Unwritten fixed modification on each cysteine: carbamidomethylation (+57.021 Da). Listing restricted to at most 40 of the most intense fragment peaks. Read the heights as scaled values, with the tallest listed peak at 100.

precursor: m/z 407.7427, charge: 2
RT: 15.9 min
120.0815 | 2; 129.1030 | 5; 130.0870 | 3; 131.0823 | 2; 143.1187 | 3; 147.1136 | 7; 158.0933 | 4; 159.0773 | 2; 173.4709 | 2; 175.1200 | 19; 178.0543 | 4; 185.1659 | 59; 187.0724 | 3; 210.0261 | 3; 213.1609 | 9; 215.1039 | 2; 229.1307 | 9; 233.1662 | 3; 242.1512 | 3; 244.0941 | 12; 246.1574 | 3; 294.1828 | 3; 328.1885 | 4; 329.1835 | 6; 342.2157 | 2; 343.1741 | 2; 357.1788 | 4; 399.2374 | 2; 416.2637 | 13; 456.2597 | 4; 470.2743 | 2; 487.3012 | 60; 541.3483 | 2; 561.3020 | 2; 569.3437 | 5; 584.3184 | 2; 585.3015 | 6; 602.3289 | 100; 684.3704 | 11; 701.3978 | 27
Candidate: IVDAGIAR
Assignment confidence: secure
Monoisotopic mass: 813.4709 Da
Matched intensity: 86%
Bond coverage: 6 of 7
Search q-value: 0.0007
Residues the ladder does not order: G5-I6
Peak assignments:
120.0815 | 2 = ?; 129.1030 | 5 = ?; 130.0870 | 3 = ?; 131.0823 | 2 = ?; 143.1187 | 3 = ?; 147.1136 | 7 = ?; 158.0933 | 4 = y1-NH3; 159.0773 | 2 = int DA-CO; 173.4709 | 2 = ?; 175.1200 | 19 = y1; 178.0543 | 4 = ?; 185.1659 | 59 = a2; 187.0724 | 3 = int DA; 210.0261 | 3 = ?; 213.1609 | 9 = b2; 215.1039 | 2 = int VD; 229.1307 | 9 = y2-NH3; 233.1662 | 3 = ?; 242.1512 | 3 = int AGI; 244.0941 | 12 = int DAG; 246.1574 | 3 = y2; 294.1828 | 3 = ?; 328.1885 | 4 = b3; 329.1835 | 6 = ?; 342.2157 | 2 = y3-NH3; 343.1741 | 2 = ?; 357.1788 | 4 = int DAGI; 399.2374 | 2 = y4-NH3; 416.2637 | 13 = y4; 456.2597 | 4 = ?; 470.2743 | 2 = y5-NH3; 487.3012 | 60 = y5; 541.3483 | 2 = ?; 561.3020 | 2 = ?; 569.3437 | 5 = ?; 584.3184 | 2 = y6-H2O; 585.3015 | 6 = y6-NH3; 602.3289 | 100 = y6; 684.3704 | 11 = y7-NH3; 701.3978 | 27 = y7

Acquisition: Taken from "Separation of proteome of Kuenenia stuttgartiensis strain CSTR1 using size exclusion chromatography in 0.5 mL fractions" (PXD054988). This one is from Candidatus Kuenenia stuttgartensis. The protease here was trypsin. The measurements used Orbitrap Fusion as the mass spectrometer and HCD for fragmentation.